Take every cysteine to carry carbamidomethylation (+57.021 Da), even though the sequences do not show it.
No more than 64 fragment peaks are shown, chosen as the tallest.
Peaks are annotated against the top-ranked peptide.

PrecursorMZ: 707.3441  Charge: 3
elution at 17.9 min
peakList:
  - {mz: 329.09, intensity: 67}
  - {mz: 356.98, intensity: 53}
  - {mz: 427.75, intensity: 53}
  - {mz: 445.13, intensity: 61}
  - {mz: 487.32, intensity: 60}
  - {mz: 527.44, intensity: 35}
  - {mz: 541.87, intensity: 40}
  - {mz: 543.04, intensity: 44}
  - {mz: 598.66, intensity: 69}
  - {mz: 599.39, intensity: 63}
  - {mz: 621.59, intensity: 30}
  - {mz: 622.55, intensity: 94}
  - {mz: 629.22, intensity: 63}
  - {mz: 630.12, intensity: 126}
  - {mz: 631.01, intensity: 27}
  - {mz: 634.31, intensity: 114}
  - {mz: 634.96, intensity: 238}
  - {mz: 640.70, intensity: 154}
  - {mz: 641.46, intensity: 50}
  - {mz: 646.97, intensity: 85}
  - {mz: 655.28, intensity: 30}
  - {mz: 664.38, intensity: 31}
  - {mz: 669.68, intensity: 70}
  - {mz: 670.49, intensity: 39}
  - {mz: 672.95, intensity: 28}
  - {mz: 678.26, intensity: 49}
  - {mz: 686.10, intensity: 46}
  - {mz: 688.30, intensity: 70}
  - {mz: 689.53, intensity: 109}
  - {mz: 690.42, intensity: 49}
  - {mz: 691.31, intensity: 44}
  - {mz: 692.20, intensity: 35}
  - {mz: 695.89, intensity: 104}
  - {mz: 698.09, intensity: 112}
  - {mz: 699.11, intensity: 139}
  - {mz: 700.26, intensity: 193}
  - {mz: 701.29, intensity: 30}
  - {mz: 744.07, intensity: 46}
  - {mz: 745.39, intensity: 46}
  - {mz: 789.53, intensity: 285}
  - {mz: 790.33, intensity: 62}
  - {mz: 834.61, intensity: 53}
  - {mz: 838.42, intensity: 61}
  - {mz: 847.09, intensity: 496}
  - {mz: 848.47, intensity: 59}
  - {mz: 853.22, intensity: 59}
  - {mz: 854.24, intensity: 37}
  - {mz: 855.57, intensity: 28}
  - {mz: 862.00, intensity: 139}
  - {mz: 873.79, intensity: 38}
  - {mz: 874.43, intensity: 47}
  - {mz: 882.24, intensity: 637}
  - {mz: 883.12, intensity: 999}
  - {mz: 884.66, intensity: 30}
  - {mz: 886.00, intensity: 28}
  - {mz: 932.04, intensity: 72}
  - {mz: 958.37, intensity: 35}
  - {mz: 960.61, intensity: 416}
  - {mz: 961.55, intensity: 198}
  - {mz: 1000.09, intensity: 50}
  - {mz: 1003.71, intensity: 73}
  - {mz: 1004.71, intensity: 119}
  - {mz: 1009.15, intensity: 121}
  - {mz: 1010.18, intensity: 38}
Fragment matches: 445.13 = y4; 541.87 = y10^2; 789.53 = y14^2; 847.09 = y15^2 +D; 882.24 = y16^2 +A; 932.04 = y17^2 +V; 960.61 = y18^2 +G; 640.70 = y18^3; 699.11 = y13-H2O^2; 688.30 = b7-H2O; 634.31 = y12^2 or b12^2
Candidates:
#1 LSGVADYFANNDSHALAQAR, 99%
Modifications: none
Observed mass: 2119.010 Da
Order not fixed by the main ion series: L1-S2, Y7-N10, N11-L16, A17-R20

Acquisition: Microbial isolates from water of two industrial radionuclide storage pools were cultured and identified by tandem mass spectrometry proteotyping (phylopeptidomics). Each isolate proteome was analysed to determine its taxonomy, with no experimental comparison between conditions. Digestion protease: trypsin. For these measurements the instrument was LTQ Orbitrap. Low-resolution MS/MS; allow 0.5 m/z on fragment masses.